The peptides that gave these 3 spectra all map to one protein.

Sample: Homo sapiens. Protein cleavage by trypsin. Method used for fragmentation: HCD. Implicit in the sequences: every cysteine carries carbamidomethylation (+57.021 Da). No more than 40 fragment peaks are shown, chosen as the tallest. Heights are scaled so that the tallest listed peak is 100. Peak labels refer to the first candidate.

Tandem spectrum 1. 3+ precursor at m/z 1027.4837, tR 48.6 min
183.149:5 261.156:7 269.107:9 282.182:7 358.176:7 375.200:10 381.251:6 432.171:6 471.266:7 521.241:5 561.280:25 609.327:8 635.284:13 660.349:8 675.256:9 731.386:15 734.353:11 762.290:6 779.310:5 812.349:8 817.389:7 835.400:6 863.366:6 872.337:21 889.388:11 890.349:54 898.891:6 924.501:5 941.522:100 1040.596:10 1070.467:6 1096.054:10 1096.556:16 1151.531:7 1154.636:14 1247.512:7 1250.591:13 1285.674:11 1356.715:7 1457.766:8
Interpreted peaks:
941.522 y9
890.349 b7
561.280 y5
872.337 b7-H2O
1096.556 y20^2 M+1
731.386 y7
1154.636 y11
635.284 int(PPYYN)
889.388 b15-H2O^2
734.353 int(PPYYNV)
1285.674 y12
375.200 y4
1040.596 y10
1096.054 y20^2
269.107 b2
675.256 b5
1457.766 y14
660.349 y6
812.349 b13^2
471.266 y9^2
282.182 int(PIA)
261.156 y3
1247.512 b10
1356.715 y13
358.176 y4-NH3
432.171 b3
762.290 b6
1070.467 b18^2
381.251 int(VPIA)
924.501 y9-NH3
521.241 int(PPYY)
Likeliest peptide: MHYDQSQPPYYNVTAMNVPIAVWNGGK [high, 99%]

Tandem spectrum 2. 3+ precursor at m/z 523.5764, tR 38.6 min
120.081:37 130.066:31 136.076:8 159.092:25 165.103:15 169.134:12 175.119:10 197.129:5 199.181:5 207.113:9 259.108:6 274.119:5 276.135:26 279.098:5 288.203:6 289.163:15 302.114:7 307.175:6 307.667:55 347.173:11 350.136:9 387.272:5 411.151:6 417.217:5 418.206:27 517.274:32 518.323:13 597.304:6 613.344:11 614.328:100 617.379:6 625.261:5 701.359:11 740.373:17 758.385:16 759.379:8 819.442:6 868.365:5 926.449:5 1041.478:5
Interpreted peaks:
614.328 y5
307.667 y5^2
120.081 imm(F)
517.274 y4
418.206 y3
276.135 b2
159.092 imm(W)
740.373 y7-H2O
758.385 y7
289.163 y2
169.134 int(PV-CO)
701.359 y6
347.173 b3
175.119 y1
350.136 int(AYD)
136.076 imm(Y)
302.114 int(DW)
259.108 b2-NH3
597.304 y5-NH3
625.261 b5
926.449 y8-H2O
1041.478 y9-H2O
274.119 int(DW-CO)
197.129 int(PV)
868.365 b7
279.098 int(YD)
Likeliest peptide: FQAYDWGSPVQ[+0.9840]NR [fairly high, 95%]

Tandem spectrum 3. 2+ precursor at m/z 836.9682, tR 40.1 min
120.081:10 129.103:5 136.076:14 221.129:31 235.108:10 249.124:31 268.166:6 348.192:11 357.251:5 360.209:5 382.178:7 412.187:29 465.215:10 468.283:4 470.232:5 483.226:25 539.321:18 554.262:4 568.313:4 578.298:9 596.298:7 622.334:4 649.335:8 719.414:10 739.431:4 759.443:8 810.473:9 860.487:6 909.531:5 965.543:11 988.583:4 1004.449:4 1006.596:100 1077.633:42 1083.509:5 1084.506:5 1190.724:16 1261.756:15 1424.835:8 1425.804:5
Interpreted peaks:
1006.596 y9
1077.633 y10
249.124 b2
221.129 a2
412.187 b3
483.226 b4
539.321 y4
1190.724 y11
1261.756 y12
136.076 imm(Y)
348.192 int(YAL)
235.108 int(YA)
120.081 imm(F)
465.215 b4-H2O
578.298 b5-H2O
810.473 y7
649.335 b6-H2O
1424.835 y13
382.178 int(FYA)
268.166 int(APV)
1425.804 b13
129.103 y1-H2O
909.531 y8
468.283 int(PVATV)
988.583 y9-H2O
739.431 y6
Likeliest peptide: TFYALAPVATVKYTK [high, 99%]

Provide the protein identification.
Gastric triacylglycerol lipase (LIPF, P07098).

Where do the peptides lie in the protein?
TFYALAPVATVKYTK (194-208), FQAYDWGSPVQNR (303-315), MHYDQSQPPYYNVTAMNVPIAVWNGGK (316-342).

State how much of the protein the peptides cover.
Covered residues: 55/398 (14%).